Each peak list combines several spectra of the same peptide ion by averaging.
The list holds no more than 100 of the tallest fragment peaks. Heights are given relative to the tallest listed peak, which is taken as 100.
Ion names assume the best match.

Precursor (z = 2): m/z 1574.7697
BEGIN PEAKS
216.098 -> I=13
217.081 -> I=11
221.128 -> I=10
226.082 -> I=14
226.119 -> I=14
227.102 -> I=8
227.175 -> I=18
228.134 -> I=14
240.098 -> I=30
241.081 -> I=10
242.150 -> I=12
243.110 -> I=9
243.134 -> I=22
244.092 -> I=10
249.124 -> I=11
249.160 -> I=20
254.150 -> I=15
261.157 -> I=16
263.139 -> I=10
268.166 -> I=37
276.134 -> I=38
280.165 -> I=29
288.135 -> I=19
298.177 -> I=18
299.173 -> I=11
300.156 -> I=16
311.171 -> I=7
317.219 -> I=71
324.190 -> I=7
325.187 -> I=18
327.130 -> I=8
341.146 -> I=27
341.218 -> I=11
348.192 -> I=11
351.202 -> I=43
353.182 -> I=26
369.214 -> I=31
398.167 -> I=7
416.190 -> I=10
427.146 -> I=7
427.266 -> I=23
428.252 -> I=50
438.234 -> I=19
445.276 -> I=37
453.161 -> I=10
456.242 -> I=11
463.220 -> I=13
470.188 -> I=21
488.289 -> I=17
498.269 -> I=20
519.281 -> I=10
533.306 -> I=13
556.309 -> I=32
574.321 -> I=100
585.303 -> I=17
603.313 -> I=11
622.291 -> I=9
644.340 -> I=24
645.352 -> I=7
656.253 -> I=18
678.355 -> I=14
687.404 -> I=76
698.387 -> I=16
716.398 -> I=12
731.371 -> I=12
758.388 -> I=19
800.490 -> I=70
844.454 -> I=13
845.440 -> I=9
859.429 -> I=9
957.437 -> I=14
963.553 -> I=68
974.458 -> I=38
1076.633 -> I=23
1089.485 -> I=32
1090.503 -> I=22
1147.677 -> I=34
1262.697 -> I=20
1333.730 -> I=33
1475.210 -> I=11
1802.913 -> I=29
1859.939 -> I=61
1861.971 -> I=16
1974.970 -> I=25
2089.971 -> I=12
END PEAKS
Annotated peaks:
317.219 → y3
445.276 → y4
574.321 → y5
687.404 → y6
800.490 → y7
963.553 → y8
1076.633 → y9
1147.677 → y10
1262.697 → y11
1333.730 → y12
1802.913 → y16
1859.939 → y17
1974.970 → y18
2089.971 → y19
298.177 → b3
716.398 → b7
844.454 → b8
427.266 → y4-H2O
428.252 → y4-NH3
556.309 → y5-H2O
280.165 → b3-H2O
698.387 → b7-H2O
216.098 → internal NT
217.081 → internal TD
221.128 → internal TF-CO
226.082 → internal NE-H2O
227.175 → internal LI
242.150 → internal QL
243.110 → internal QN
243.134 → internal IE
244.092 → internal NE
249.124 → internal TF
268.166 → internal PIG
276.134 → internal FQ
299.173 → internal QLG
300.156 → internal DAL
341.146 → internal PNE
348.192 → internal ALY
369.214 → internal PIGT
398.167 → internal GPNE
463.220 → internal DALY
470.188 → internal PNEE
519.281 → internal YLIE
644.340 → internal PIGTFQ
656.253 → internal PNEEAD
645.352 → internal PIGTFQ+i
Peptide matches: {"ISPIGTFQNTDN[Deamidated]GPNEEADALYLIEQLGK": "98%"}
Mods: deamidation on N12; Formula: C138H214N34O50; Share of listed intensity explained: 67%

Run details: The material is from Escherichia coli. The data were collected using HCD fragmentation.